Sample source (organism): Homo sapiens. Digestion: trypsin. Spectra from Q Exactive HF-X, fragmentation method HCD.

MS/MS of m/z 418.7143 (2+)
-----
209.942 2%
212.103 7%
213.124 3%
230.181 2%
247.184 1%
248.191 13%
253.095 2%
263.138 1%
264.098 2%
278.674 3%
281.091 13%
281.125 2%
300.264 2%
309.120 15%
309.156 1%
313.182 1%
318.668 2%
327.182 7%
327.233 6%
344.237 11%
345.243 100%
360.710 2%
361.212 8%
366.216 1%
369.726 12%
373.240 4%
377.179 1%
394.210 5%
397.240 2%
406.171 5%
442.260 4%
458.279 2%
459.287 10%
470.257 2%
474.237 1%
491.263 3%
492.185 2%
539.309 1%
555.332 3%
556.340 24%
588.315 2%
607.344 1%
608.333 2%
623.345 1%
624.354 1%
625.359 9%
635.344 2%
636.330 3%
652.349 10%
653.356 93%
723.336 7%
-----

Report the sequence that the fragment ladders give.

A neutral mass of 835.414 Da follows from the precursor at m/z 418.7143 with charge 2+.

y-ion series, C-terminus onward, starting at 19.018 (water plus a proton):
y 248.191: +229.173 = an unread stretch
y 345.243: +97.052 = P
y 459.287: +114.044 = N
y 556.340: +97.053 = P
y 723.336: +166.996 = S(+79.97)
What is left from the last y ion to MH+: 113.09 = L/I

b ladder as read from the N-terminus, with a proton (1.007) as the base:
b 281.091: +280.084 = an unread stretch
b 492.185: +211.094 = a gap (could be N + P, in either order)
Taking water and the last b ion from MH+ leaves 326.23 = an unread stretch

So far the sequence reads LS(ph)PNP[229.173], with masses in place of the unread parts. Read L as L or I.

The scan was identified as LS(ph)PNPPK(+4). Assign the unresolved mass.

229.173 Da is PK(+4), whose residues add up to 229.173.
Peptide mass: 835.414 Da (calculated).

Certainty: almost certain
Assignments:
212.103,int(PN)
230.181,y2-H2O
248.191,y2
253.095,a2
278.674,y5^2
281.091,b2
309.156,int(PNP)
313.182,y6-H3PO4^2
327.233,y3-H2O
345.243,y3
369.726,prec-H3PO4^2
394.210,b4-H3PO4
442.260,y4-NH3
459.287,y4
491.263,b5-H3PO4
492.185,b4
539.309,y5-NH3
556.340,y5
588.315,b6-H3PO4
625.359,y6-H3PO4
723.336,y6